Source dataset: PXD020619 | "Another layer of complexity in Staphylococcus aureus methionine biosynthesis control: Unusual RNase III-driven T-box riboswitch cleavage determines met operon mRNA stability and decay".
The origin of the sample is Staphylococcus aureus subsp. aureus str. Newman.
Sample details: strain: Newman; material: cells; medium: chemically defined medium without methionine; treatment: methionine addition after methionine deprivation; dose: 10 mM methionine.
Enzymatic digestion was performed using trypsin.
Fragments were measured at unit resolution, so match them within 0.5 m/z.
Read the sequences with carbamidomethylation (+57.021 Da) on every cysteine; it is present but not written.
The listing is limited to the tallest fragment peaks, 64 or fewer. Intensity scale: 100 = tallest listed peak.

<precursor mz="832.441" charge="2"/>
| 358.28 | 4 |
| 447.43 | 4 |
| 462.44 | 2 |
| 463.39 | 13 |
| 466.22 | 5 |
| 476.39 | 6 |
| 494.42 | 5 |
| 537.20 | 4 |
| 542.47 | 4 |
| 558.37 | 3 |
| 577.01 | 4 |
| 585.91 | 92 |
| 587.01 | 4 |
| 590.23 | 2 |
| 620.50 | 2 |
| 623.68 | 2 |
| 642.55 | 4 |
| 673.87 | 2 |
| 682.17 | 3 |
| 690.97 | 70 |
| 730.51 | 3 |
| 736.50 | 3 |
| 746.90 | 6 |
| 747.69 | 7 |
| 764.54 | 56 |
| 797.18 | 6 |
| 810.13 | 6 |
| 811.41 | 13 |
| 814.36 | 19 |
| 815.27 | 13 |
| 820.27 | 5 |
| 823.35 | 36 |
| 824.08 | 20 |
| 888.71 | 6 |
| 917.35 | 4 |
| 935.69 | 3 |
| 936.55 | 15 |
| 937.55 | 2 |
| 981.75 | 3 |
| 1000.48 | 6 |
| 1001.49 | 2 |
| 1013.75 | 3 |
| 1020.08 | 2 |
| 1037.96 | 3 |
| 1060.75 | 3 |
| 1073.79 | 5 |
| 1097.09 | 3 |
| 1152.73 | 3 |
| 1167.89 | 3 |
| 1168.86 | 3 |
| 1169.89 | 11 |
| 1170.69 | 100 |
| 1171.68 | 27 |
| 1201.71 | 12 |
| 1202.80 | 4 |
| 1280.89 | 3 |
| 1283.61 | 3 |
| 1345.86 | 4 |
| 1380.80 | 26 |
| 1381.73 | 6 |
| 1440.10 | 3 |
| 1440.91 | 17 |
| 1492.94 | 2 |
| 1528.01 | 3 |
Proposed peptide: K[+8.0142]FPIPHISTGDMFR[+10.0083] (confidence 99%)
Modified residues: a heavy SILAC label on K1 and a heavy SILAC label on R14
Elemental formula: C64[13C]12H116N14[15N]6O19S
Calculated monoisotopic mass: 1662.8671 Da
Intensity explained: 62%
Source protein: Adenylate kinase (adk, P65201)
Protein positions: 23-36
Taxon: Staphylococcus aureus
Neutral mass: 1662.867 Da
Order taken from the database: P5-H6, I7-S8, T9-D11, M12-R14
Annotation:
ion	m/z
y3	463.39
b4-H2O	476.39
b4	494.42
y10++	585.91
y11++	642.55
y12++	690.97
y6	736.50
y13++	764.54
y8	936.55
y8 isotope	937.55
y10-H2O	1152.73
y10	1170.69
y10 isotope	1171.68
b11	1201.71
b11 isotope	1202.80
y12	1380.80
y12 isotope	1381.73